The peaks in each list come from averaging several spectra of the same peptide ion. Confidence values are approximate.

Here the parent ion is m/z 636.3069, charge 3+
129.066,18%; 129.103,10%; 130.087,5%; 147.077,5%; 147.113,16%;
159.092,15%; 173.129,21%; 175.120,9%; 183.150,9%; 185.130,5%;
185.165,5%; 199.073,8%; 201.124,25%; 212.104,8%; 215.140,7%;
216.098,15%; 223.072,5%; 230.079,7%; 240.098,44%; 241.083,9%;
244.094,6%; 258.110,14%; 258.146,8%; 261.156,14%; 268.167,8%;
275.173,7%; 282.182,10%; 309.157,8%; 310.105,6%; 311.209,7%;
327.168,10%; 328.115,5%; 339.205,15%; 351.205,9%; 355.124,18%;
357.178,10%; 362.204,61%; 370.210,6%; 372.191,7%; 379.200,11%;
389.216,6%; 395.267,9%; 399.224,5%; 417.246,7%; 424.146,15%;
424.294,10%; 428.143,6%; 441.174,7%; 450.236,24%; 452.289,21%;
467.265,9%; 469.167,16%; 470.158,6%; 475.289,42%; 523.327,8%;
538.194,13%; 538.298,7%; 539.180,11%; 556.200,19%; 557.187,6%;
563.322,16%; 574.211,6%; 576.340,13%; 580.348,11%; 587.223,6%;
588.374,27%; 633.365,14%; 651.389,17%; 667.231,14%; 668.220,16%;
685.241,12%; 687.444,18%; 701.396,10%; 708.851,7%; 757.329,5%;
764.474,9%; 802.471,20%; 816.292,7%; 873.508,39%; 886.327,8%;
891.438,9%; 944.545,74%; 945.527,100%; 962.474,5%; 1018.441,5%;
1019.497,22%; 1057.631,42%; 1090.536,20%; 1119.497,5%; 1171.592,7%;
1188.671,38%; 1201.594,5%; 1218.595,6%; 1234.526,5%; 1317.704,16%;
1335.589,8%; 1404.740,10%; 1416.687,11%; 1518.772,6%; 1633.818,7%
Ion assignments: 147.113 -> y1; 275.173 -> y2; 362.204 -> y3; 475.289 -> y4; 588.374 -> y5; 687.444 -> y6; 802.471 -> y7; 873.508 -> y8; 944.545 -> y9; 1057.631 -> y10; 258.110 -> b2; 574.211 -> b5; 129.103 -> y1-H2O; 130.087 -> y1-NH3; 258.146 -> y2-NH3; 240.098 -> b2-H2O; 241.083 -> b2-NH3; 355.124 -> b3-H2O; 469.167 -> b4-H2O; 470.158 -> b4-NH3; 556.200 -> b5-H2O; 557.187 -> b5-NH3; 685.241 -> b6-H2O; 357.178 -> AADV internal; 399.224 -> ADVI internal
Assignment: EQDNSEM[Oxidation]LAADVIISQK
Conf.: 99%
Intensity explained: 38% | Cleavages seen: 12 of 16

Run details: Taxonomy: Escherichia coli. MS2 fragmentation method: HCD.